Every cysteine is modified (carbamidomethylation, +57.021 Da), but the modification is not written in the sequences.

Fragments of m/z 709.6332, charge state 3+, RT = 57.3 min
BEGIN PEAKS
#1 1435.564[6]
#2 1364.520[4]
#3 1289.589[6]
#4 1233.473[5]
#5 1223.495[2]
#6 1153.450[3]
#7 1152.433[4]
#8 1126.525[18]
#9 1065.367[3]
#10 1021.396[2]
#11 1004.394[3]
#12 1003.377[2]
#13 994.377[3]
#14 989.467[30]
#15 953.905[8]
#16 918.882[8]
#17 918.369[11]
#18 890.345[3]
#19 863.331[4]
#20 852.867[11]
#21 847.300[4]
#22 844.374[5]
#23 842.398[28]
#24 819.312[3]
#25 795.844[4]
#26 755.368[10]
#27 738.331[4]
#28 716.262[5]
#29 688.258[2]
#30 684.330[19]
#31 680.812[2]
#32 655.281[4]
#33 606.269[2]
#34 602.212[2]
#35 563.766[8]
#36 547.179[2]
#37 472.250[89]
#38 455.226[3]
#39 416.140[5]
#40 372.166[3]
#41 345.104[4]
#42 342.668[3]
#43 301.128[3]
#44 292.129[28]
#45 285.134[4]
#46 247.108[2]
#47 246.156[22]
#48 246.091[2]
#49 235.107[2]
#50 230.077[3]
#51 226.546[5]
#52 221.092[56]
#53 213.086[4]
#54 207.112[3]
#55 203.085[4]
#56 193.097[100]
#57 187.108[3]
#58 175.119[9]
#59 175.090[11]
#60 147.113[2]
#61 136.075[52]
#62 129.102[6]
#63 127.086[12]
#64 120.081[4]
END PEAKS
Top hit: GYAMNDDAYHFSAPDPEAR [99%]
Bond coverage: 15 of 18
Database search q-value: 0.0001
Protein: 3-oxoacyl-[acyl-carrier-protein] synthase 2 (Ferpe_0891, H9UBW0)
Protein positions: 258-276
Species: Fervidobacterium pennivorans
Marked peaks:
BEGIN PEAKS
#1 1435.564[6] ?
#2 1364.520[4] ?
#3 1289.589[6] y11
#4 1233.473[5] ?
#5 1223.495[2] ?
#6 1153.450[3] ?
#7 1152.433[4] ?
#8 1126.525[18] y10
#9 1065.367[3] ?
#10 1021.396[2] ?
#11 1004.394[3] ?
#12 1003.377[2] ?
#13 994.377[3] ?
#14 989.467[30] y9
#15 953.905[8] y17++
#16 918.882[8] ?
#17 918.369[11] ?
#18 890.345[3] ?
#19 863.331[4] ?
#20 852.867[11] y15++
#21 847.300[4] ?
#22 844.374[5] ?
#23 842.398[28] y8
#24 819.312[3] b15-H2O++
#25 795.844[4] y14++
#26 755.368[10] y7
#27 738.331[4] y13++
#28 716.262[5] ?
#29 688.258[2] ?
#30 684.330[19] y6
#31 680.812[2] y12++
#32 655.281[4] ?
#33 606.269[2] ?
#34 602.212[2] ?
#35 563.766[8] y10++
#36 547.179[2] ?
#37 472.250[89] y4
#38 455.226[3] y4-NH3
#39 416.140[5] internal NDDA
#40 372.166[3] internal AYH
#41 345.104[4] internal NDD
#42 342.668[3] y6++
#43 301.128[3] internal YH
#44 292.129[28] b3
#45 285.134[4] y5-H2O++
#46 247.108[2] ?
#47 246.156[22] y2
#48 246.091[2] internal MN
#49 235.107[2] internal YA
#50 230.077[3] internal ND
#51 226.546[5] ?
#52 221.092[56] b2
#53 213.086[4] internal PD
#54 207.112[3] internal YA-CO
#55 203.085[4] internal AM
#56 193.097[100] a2
#57 187.108[3] ?
#58 175.119[9] y1
#59 175.090[11] internal AM-CO
#60 147.113[2] ?
#61 136.075[52] imm Y
#62 129.102[6] ?
#63 127.086[12] ?
#64 120.081[4] imm F
END PEAKS

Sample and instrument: The sample under study is from Fervidobacterium pennivorans DSM 9078. Digestion was done with trypsin. Instrument of acquisition: Orbitrap Exploris 480.